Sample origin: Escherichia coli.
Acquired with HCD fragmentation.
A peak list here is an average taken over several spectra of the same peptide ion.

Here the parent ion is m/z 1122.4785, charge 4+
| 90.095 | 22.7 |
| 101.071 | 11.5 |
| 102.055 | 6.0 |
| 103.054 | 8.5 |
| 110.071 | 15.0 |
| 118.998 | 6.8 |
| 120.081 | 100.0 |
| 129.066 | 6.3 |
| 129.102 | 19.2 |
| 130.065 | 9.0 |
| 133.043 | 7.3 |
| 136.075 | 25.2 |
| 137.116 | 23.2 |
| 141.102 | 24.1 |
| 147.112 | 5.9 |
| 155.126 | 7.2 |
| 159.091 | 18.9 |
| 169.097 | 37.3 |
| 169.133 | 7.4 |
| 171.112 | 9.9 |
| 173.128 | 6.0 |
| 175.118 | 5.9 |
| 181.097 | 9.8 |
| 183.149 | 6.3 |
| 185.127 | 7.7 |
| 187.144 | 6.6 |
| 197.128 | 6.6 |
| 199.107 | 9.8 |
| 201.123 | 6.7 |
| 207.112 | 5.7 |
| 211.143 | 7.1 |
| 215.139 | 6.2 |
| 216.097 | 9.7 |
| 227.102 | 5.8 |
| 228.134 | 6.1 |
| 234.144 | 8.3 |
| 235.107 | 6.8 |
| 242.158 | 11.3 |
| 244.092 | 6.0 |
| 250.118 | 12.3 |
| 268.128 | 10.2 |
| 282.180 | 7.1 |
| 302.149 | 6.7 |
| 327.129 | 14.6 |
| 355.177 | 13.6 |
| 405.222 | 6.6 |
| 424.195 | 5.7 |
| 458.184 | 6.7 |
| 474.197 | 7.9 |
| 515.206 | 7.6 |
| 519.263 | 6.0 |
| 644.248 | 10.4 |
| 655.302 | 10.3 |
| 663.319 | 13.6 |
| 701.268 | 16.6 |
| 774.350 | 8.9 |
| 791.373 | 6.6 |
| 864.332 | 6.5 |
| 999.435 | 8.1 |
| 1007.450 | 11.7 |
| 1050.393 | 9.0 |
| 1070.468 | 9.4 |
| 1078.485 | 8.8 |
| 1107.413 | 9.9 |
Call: AKDGEHQTVM[+15.9949]MGWTGDNGDPDNFFATLFSC[+57.0215]AASEQGSNYSK
Reliability: doubtful, 30%
Next best: AKDGEHQTVMM[+15.9949]GWTGDNGDPDNFFATLFSC[+57.0215]AASEQGSNYSK - doubtful, 25%
Positional isomers that this scan does not fully resolve.
Labelled peaks (first sequence):
| 90.095 | 22.7 | = none
| 101.071 | 11.5 | = Imm-Q
| 102.055 | 6.0 | = Imm-E
| 103.054 | 8.5 | = none
| 110.071 | 15.0 | = Imm-H
| 118.998 | 6.8 | = none
| 120.081 | 100.0 | = Imm-F
| 129.066 | 6.3 | = none
| 129.102 | 19.2 | = y(1)-H2O
| 130.065 | 9.0 | = none
| 133.043 | 7.3 | = Imm-C(cam)
| 136.075 | 25.2 | = Imm-Y
| 137.116 | 23.2 | = none
| 141.102 | 24.1 | = none
| 147.112 | 5.9 | = y(1)
| 155.126 | 7.2 | = none
| 159.091 | 18.9 | = Imm-W
| 169.097 | 37.3 | = none
| 169.133 | 7.4 | = none
| 171.112 | 9.9 | = none
| 173.128 | 6.0 | = none
| 175.118 | 5.9 | = none
| 181.097 | 9.8 | = none
| 183.149 | 6.3 | = none
| 185.127 | 7.7 | = none
| 187.144 | 6.6 | = none
| 197.128 | 6.6 | = none
| 199.107 | 9.8 | = y(3)++
| 201.123 | 6.7 | = none
| 207.112 | 5.7 | = none
| 211.143 | 7.1 | = none
| 215.139 | 6.2 | = none
| 216.097 | 9.7 | = none
| 227.102 | 5.8 | = none
| 228.134 | 6.1 | = none
| 234.144 | 8.3 | = y(2)
| 235.107 | 6.8 | = none
| 242.158 | 11.3 | = none
| 244.092 | 6.0 | = none
| 250.118 | 12.3 | = none
| 268.128 | 10.2 | = none
| 282.180 | 7.1 | = none
| 302.149 | 6.7 | = none
| 327.129 | 14.6 | = internal PDN
| 355.177 | 13.6 | = none
| 405.222 | 6.6 | = none
| 424.195 | 5.7 | = none
| 458.184 | 6.7 | = none
| 474.197 | 7.9 | = internal PDNF
| 515.206 | 7.6 | = none
| 519.263 | 6.0 | = none
| 644.248 | 10.4 | = none
| 655.302 | 10.3 | = y(6)
| 663.319 | 13.6 | = none
| 701.268 | 16.6 | = none
| 774.350 | 8.9 | = none
| 791.373 | 6.6 | = none
| 864.332 | 6.5 | = none
| 999.435 | 8.1 | = y(9)
| 1007.450 | 11.7 | = none
| 1050.393 | 9.0 | = none
| 1070.468 | 9.4 | = y(10)
| 1078.485 | 8.8 | = none
| 1107.413 | 9.9 | = none